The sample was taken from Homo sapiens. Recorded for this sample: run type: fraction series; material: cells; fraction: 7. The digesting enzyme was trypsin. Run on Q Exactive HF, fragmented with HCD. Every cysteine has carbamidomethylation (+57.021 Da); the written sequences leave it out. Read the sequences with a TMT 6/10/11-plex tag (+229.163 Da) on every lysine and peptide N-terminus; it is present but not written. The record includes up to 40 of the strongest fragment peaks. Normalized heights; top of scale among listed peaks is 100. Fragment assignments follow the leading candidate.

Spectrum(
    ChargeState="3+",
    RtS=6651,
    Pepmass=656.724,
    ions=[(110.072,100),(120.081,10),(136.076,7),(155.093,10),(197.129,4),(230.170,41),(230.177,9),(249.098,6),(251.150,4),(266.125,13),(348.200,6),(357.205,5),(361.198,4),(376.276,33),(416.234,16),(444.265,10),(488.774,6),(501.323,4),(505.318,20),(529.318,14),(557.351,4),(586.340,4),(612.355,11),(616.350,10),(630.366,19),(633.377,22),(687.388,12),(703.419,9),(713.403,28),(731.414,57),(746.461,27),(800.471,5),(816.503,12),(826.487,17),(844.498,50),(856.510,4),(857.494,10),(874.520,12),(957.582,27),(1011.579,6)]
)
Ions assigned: 376.276 [y(1)] | 505.318 [y(2)] | 633.377 [y(3)] | 746.461 [y(4)] | 874.520 [y(5)] | 1011.579 [y(6)] | 416.234 [b(2)] | 529.318 [b(3)] | 630.366 [b(4)] | 731.414 [b(5)] | 844.498 [b(6)] | 957.582 [b(7)] | 616.350 [y(3)-NH3] | 856.510 [y(5)-H2O] | 857.494 [y(5)-NH3] | 612.355 [b(4)-H2O] | 713.403 [b(5)-H2O] | 826.487 [b(6)-H2O] | 501.323 [a(3)] | 703.419 [a(5)] | 816.503 [a(6)] | 251.150 [int(IH)] | 266.125 [int(HQ)] | 110.072 [immonium H] | 230.170 [cleaved tag]
First choice: GELTTLIHQLQEK (99%)
Bond coverage: 11 of 12
Organism: Homo sapiens
Neutral mass: 1967.150 Da
Residues whose order the peaks leave open: G1-E2